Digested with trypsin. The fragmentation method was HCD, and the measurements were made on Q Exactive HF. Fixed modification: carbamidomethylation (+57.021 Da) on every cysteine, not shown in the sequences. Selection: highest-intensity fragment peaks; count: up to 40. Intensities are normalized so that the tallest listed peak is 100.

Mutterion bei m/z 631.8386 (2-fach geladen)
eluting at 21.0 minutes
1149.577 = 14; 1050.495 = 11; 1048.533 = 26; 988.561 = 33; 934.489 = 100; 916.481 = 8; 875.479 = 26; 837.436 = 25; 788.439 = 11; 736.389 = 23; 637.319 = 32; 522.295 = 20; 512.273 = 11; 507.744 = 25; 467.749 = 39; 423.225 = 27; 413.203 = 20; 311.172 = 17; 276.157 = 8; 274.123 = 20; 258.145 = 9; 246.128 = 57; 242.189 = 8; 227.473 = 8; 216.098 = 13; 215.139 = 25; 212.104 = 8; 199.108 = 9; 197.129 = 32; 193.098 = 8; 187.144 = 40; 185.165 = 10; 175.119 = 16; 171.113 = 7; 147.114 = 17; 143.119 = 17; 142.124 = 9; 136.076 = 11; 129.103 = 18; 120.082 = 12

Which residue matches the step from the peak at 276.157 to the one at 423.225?
With a residue mass of 147.068, phenylalanine (F) matches the gap of 147.068.

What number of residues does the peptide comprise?
It contains 11 residues.

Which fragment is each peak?
  147.114 y1 +K
  276.157 y2 +E
  423.225 y3 +F
  522.295 y4 +V
  637.319 y5 +D
  736.389 y6 +V
  837.436 y7 +T
  934.489 y8 +P
  467.749 y8(2+)
  1048.533 y9 +N
  1149.577 y10 +T
  215.139 b2 +IT
  129.103 y1-18
  258.145 y2-18
  916.481 y8-18
  197.129 b2-18
  311.172 b3-18
  187.144 a2
  171.113 internal-PT-28
  199.108 internal-PT
  212.104 internal-NP
  216.098 internal-TN
  413.203 internal-PTVD
  512.273 internal-PTVDV
  120.082 imm. F

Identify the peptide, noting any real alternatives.
ITNPTVDVFEK (very strong, 99%)

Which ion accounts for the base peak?
The peak at m/z 934.489 is the ion y8, which here means the last 8 residues (PTVDVFEK), charge 1+.